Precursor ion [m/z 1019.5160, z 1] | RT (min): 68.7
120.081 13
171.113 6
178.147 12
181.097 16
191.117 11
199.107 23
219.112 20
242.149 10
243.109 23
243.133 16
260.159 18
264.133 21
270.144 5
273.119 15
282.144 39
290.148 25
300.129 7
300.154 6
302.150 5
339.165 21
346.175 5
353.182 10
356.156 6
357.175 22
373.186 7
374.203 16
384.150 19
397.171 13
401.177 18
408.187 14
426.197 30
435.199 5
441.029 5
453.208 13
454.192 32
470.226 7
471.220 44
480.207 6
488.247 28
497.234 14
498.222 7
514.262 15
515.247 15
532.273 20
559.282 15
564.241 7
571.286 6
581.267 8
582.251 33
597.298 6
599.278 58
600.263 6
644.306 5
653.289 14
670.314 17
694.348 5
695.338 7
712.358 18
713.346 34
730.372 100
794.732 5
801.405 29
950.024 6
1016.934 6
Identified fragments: [(260.159, "y2"), (374.203, "y3"), (532.273, "y5"), (730.372, "y7"), (801.405, "y8"), (219.112, "b2"), (290.148, "b3"), (488.247, "b5"), (242.149, "y2-H2O"), (514.262, "y5-H2O"), (515.247, "y5-NH3"), (712.358, "y7-H2O"), (713.346, "y7-NH3"), (571.286, "b6-H2O"), (191.117, "a2"), (270.144, "int APT"), (273.119, "int TGN"), (282.144, "int PTT-H2O"), (300.129, "int GNQ"), (300.154, "int PTT"), (357.175, "int PTTG"), (401.177, "int TGNQ"), (471.220, "int PTTGN"), (599.278, "int PTTGNQ"), (120.081, "Imm-F")]
Peptide matches:
1. FAAPTTGNQL (0.99)
Monoisotopic mass: 1018.5084 Da
Error: +0.4 ppm
Cleavages seen: 5 of 9
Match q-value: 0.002
Protein match: Muscleblind-like protein 3 (MBNL3, Q9NUK0)
Residues: 343-352
Taxon: Homo sapiens
Order taken from the database: F1-A2, P4-T5, T6-G7, Q9-L10

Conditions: Sample: Homo sapiens. The sample: strain: CD4.221 HLA-C*03:03 transfectant; material: B cell line cells; treatment: HIV-1 NL4-3 infection; extract: HLA class I-bound peptides (W6/32 immunoprecipitation). These are peptides measured without any protease digest. Acquired on Orbitrap Fusion Lumos.